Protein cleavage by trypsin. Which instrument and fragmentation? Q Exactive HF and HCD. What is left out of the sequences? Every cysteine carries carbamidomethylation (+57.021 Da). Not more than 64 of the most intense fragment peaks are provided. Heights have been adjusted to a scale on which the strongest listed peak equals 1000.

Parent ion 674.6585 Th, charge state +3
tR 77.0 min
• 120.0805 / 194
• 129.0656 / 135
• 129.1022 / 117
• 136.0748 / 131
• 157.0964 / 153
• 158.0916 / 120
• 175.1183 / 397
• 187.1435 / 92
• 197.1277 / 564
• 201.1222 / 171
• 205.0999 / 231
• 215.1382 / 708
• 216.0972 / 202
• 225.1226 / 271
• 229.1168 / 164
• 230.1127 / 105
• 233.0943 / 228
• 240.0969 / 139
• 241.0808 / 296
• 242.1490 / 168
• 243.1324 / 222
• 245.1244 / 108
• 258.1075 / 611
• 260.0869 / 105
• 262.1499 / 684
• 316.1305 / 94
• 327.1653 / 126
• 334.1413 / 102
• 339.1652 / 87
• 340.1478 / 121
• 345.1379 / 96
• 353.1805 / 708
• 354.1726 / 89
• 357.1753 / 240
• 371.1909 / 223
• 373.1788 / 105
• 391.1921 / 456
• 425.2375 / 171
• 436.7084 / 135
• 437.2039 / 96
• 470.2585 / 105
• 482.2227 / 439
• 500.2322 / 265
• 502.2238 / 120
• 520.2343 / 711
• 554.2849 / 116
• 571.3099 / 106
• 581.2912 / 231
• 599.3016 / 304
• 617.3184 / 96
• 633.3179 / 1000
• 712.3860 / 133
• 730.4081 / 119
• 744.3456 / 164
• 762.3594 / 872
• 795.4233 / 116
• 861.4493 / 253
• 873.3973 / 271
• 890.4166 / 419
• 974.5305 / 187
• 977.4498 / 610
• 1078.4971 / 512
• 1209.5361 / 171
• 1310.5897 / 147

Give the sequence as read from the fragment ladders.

Taking the precursor at m/z 674.6585 with its charge of 3+, we get a neutral mass of 2020.954 Da.

Series: y; read from: C-terminus; start: water plus a proton (19.018):
y1 175.1183: +156.1005 = R
y2 262.1499: +87.0316 = S
y3 391.1921: +129.0422 = E
y4 520.2343: +129.0422 = E
y5 633.3179: +113.0836 = L/I
y6 762.3594: +129.0415 = E
y7 890.4166: +128.0572 = Q
y8 977.4498: +87.0332 = S
y9 1078.4971: +101.0473 = T
y10 1209.5361: +131.0390 = M
y11 1310.5897: +101.0536 = T
Step from the last y ion to MH+: 711.37 = an unread stretch

b fragments, read from the N-terminus, starting with one proton (1.007):
b2 243.1324: +242.1251 = a mass that would fit E + L/I, or K + N
b3 371.1909: +128.0585 = Q
b4 500.2322: +129.0413 = E
b5 599.3016: +99.0694 = V
b6 712.3860: +113.0844 = L/I

Together the steps give <242.1251>QEVLTMTSQELEESR, with each open stretch written as its mass. Read L as L or I.

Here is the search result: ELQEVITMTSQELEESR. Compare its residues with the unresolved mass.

242.1251 Da is EL, whose residues add up to 242.127.
Peptide mass: 2020.962 Da (calculated).

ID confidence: near certain
Assignments:
mz,ion
175.1183,y1
262.1499,y2
391.1921,y3
520.2343,y4
633.3179,y5
762.3594,y6
890.4166,y7
977.4498,y8
1078.4971,y9
1209.5361,y10
1310.5897,y11
243.1324,b2
371.1909,b3
500.2322,b4
599.3016,b5
712.3860,b6
158.0916,y1-NH3
245.1244,y2-NH3
373.1788,y3-H2O
502.2238,y4-H2O
744.3456,y6-H2O
873.3973,y7-NH3
436.7084,y7-H2O++
437.2039,y7-NH3++
225.1226,b2-H2O
353.1805,b3-H2O
482.2227,b4-H2O
581.2912,b5-H2O
795.4233,b7-H2O
215.1382,a2
571.3099,a5
201.1222,int(EV-CO)
205.0999,int(TM-CO)
216.0972,int(SQ)
229.1168,int(EV)
230.1127,int(QE-CO)
233.0943,int(TM)
240.0969,int(QE-H2O)
242.1490,int(LQ)
258.1075,int(QE)
316.1305,int(TMT-H2O)
334.1413,int(TMT)
339.1652,int(QEV-H2O)
345.1379,int(SQE)
357.1753,int(QEV)
470.2585,int(LQEV)